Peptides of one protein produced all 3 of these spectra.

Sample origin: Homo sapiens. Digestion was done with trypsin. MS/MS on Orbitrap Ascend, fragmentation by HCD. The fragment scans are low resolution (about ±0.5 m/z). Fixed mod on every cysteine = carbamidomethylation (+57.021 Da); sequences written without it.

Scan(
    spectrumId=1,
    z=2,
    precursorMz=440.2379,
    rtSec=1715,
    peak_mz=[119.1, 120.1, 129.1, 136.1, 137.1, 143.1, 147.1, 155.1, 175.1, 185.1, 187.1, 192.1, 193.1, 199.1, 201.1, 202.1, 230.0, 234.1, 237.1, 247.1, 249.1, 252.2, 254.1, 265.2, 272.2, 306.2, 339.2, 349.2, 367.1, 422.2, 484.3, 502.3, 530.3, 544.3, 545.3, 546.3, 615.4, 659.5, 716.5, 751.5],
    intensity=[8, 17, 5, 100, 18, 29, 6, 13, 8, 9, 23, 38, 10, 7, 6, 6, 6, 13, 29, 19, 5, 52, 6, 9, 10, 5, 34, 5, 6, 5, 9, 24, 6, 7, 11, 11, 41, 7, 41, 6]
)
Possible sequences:
#1 YTIYSPK[Label:13C(6)15N(2)] | 99%
Identified fragments: 155.1 [y1]; 252.2 [y2]; 339.2 [y3]; 502.3 [y4]; 615.4 [y5]; 716.5 [y6]; 265.2 [b2]; 234.1 [y2-H2O]; 484.3 [y4-H2O]; 247.1 [b2-H2O]; 237.1 [a2]

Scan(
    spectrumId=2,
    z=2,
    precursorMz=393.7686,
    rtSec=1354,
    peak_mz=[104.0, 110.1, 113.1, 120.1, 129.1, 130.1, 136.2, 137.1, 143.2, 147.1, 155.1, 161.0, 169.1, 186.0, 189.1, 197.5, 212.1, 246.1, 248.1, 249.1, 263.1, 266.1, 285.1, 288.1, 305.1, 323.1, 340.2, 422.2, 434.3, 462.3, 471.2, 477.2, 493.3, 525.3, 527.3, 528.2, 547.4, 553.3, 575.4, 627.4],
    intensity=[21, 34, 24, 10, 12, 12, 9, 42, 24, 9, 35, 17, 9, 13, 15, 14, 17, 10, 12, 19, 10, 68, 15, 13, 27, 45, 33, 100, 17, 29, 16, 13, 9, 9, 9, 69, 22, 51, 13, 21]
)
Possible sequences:
#1 R[Label:13C(6)15N(4)]VPVLGK[Label:13C(6)15N(2)] | 98%
Identified fragments: 155.1 [y1]; 212.1 [y2]; 266.1 [b2]; 462.3 [b4]; 575.4 [b5]; 137.1 [y1-H2O]; 248.1 [b2-H2O]; 249.1 [b2-NH3]

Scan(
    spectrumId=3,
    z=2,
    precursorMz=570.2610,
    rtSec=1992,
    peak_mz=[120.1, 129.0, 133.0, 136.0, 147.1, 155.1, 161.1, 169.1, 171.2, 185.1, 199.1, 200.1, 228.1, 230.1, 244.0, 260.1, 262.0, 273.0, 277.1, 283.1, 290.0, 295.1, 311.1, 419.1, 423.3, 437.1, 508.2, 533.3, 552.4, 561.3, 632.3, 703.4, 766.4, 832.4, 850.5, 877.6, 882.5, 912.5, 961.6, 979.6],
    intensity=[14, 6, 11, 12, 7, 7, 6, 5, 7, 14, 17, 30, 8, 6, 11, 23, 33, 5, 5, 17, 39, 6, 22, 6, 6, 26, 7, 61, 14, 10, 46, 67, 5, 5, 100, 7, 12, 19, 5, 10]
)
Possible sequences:
#1 CEFAVGYQR[Label:13C(6)15N(4)] | 99%
Identified fragments: 185.1 [y1]; 533.3 [y4]; 632.3 [y5]; 703.4 [y6]; 850.5 [y7]; 979.6 [y8]; 290.0 [b2]; 437.1 [b3]; 508.2 [b4]; 295.1 [y2-H2O]; 832.4 [y7-H2O]; 961.6 [y8-H2O]; 419.1 [b3-H2O]; 133.0 [a1]; 262.0 [a2]; 561.3 [p-H2O++]; 120.1 [Imm-F]; 136.0 [Imm-Y]

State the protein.
Leucine--tRNA ligase, cytoplasmic (LARS1, Q9P2J5).

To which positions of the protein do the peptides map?
CEFAVGYQR (70-78), YTIYSPK (237-243), RVPVLGK (1127-1133).

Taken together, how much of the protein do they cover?
The peptides cover 23 of the 1176 residues, i.e. 2%.